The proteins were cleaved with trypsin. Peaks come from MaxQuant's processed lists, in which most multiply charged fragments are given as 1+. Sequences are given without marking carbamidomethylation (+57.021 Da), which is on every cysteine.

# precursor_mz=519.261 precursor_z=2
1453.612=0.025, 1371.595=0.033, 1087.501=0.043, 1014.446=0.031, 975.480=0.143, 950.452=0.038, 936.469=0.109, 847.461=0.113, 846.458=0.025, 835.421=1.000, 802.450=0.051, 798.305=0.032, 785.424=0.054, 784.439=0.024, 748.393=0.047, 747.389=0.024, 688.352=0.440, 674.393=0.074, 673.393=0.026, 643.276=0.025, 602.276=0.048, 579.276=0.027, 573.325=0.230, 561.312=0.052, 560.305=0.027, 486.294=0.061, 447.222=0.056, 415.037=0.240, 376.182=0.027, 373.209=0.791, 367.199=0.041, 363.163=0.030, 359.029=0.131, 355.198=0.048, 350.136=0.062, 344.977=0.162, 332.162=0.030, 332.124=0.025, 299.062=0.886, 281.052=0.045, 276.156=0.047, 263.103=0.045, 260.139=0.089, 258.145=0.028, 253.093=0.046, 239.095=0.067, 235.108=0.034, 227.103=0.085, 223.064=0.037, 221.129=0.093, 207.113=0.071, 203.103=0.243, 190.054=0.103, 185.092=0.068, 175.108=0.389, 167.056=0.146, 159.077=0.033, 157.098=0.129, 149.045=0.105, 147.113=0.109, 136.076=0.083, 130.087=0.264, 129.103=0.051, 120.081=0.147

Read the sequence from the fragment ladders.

The precursor has m/z 519.261 and charge 2+, which gives a neutral mass of 1036.507 Da.

y series | from C-terminus | start H2O + H+ (19.018):
y1 147.113: +128.095 = K
y2 276.156: +129.043 = E
y3 373.209: +97.053 = P
y4 486.294: +113.085 = L/I
y5 573.325: +87.031 = S
y6 688.352: +115.027 = D
y7 835.421: +147.069 = F
y8 936.469: +101.048 = T
Step from the final y ion to the whole peptide (MH+): 101.05 = T

Record: peptide TTFDSLPEK, matched; mass 1036.508 Da, calculated. The mass differences alone cannot distinguish L from I.

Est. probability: 99%
Labelled peaks: 120.081 (imm. F), 129.103 (y1-H2O), 130.087 (y1-NH3), 147.113 (y1), 175.108 (a2), 185.092 (b2-H2O), 203.103 (b2), 227.103 (internal-PE), 235.108 (internal-FD-CO), 258.145 (y2-H2O), 263.103 (internal-FD), 276.156 (y2), 332.124 (internal-FDS-H2O), 332.162 (b3-H2O), 350.136 (internal-FDS), 355.198 (y3-H2O), 373.209 (y3), 486.294 (y4), 573.325 (y5), 688.352 (y6), 835.421 (y7), 936.469 (y8)